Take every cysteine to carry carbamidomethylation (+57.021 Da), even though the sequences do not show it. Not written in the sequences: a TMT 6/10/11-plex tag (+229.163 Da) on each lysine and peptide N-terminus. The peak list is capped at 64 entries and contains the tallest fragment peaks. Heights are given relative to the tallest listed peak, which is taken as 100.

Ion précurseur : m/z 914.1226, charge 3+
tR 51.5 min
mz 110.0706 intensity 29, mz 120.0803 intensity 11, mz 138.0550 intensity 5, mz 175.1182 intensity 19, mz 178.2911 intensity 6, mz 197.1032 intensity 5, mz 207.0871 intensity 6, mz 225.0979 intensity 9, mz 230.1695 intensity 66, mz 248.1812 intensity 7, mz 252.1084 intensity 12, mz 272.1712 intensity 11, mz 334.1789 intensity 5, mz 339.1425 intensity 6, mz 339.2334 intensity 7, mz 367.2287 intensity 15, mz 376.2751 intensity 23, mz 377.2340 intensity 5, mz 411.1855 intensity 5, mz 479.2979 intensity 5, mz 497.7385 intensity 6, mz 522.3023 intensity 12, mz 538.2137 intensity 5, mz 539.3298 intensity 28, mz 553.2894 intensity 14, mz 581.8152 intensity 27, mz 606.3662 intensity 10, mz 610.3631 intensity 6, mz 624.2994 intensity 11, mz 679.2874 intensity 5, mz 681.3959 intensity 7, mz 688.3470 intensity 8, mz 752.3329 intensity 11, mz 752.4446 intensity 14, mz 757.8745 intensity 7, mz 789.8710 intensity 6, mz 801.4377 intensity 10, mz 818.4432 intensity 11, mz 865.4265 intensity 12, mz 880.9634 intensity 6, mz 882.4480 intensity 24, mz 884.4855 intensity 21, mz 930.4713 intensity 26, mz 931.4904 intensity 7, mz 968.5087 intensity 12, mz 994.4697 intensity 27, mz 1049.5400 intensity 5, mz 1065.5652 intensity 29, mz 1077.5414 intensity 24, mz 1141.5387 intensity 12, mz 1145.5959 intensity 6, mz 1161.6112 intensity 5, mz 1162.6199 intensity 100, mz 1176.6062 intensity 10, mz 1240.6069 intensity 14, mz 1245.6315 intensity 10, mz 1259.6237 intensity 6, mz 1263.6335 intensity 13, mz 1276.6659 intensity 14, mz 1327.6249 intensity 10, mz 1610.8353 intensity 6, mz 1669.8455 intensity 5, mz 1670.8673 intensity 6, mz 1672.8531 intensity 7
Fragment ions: 175.1182: y1 +R, 539.3298: y5, 610.3631: y6 +A, 681.3959: y7 +A, 752.4446: y8 +A, 968.5087: y10 +SE, 1065.5652: y11 +P, 1162.6199: y12 +P, 581.8152: y12^2+, 1276.6659: y13 +N, 752.3329: b6, 865.4265: b7 +L, 994.4697: b8 +E, 1141.5387: b9 +F, 1240.6069: b10 +V, 1327.6249: b11 +S, 789.8710: b13^2+ +HN, 522.3023: y5-17, 1145.5959: y12-17, 1259.6237: y13-17, 688.3470: b6-64, 930.4713: b8-64, 1077.5414: b9-64, 1176.6062: b10-64, 1263.6335: b11-64, 197.1032: internal SH-28, 207.0871: internal SH-18, 225.0979: internal SH, 252.1084: internal HN, 339.1425: internal SHN, 411.1855: internal PPSE, 110.0706: H immonium, 120.0803: F immonium, 230.1695: whole tag
Sequence: GSM(+15.99)SSGLEFVSHNPPSEAAAPPVAR
ID confidence: near certain, 99%
PTMs: oxidation on M3
Formula: C115[13C]4H187N32[15N]O39S
Matched intensity: 69%
Cleavages seen: 15 of 24
Source protein: Ataxin-2 (Atxn2, O70305)
Species: Mus musculus
Residues whose order the peaks leave open: G1-G6, S16-E17, P21-A24

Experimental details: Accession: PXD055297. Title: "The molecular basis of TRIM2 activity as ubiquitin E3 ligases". Organisms in this study: Homo sapiens and Mus musculus. Recorded for this sample: method: TMT isobaric labelling, high pH reversed-phase fractionation, nanoLC-MS/MS DDA; fraction: fraction 10. Enzymatic digestion was performed using trypsin. Note that fragmentation was by HCD.